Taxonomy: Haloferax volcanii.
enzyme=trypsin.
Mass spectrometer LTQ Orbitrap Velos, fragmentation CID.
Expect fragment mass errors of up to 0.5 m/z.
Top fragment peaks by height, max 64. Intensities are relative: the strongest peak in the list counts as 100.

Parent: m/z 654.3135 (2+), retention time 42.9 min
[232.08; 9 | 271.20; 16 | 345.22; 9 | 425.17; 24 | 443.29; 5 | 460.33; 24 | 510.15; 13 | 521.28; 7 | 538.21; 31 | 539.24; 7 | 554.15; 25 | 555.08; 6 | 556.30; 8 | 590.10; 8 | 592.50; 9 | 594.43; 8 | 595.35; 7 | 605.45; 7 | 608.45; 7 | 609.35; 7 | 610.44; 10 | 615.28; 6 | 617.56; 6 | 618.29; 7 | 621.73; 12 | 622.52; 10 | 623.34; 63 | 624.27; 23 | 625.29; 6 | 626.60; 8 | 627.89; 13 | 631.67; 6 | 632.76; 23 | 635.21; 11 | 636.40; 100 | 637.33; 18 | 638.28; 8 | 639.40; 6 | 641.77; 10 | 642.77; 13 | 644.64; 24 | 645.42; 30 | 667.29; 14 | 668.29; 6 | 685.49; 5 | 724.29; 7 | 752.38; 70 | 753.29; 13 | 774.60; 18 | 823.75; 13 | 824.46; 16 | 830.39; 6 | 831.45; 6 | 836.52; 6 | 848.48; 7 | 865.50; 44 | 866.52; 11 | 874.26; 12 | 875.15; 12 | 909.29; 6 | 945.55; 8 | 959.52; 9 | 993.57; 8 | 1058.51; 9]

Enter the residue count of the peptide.
A total of 11 residues.

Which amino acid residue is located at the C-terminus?
Arginine [R].

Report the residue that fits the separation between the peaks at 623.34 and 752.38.
With a residue mass of 129.04, glutamate (E) matches the gap of 129.04.

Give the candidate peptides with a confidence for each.
EANQLEYDLGR (near certain, 99%)

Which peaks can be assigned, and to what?
752.38 [y6], 623.34 [y5], 865.50 [y7], 538.21 [b5-H2O], 645.42 [prec-H2O++], 460.33 [y4], 425.17 [b4-H2O], 624.27 [y5 iso1], 667.29 [b6-H2O], 753.29 [y6 iso1], 866.52 [y7 iso1], 345.22 [y3], 1058.51 [b9-H2O], 232.08 [y2], 945.55 [b8-H2O], 556.30 [b5], 590.10 [y10++], 993.57 [y8], 605.45 [y5-H2O], 831.45 [b7-NH3], 830.39 [b7-H2O], 685.49 [b6]

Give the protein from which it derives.
AAA family ATPase (JK351_03315, A0A8T5C815), residues 446 to 456; the same sequence is also encoded elsewhere (other genes: 1).

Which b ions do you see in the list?
b5 and b6.

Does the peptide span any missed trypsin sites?
Zero missed sites.

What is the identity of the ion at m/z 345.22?
The identity of the m/z 345.22 peak is y3: the last 3 residues (LGR), charge 1+.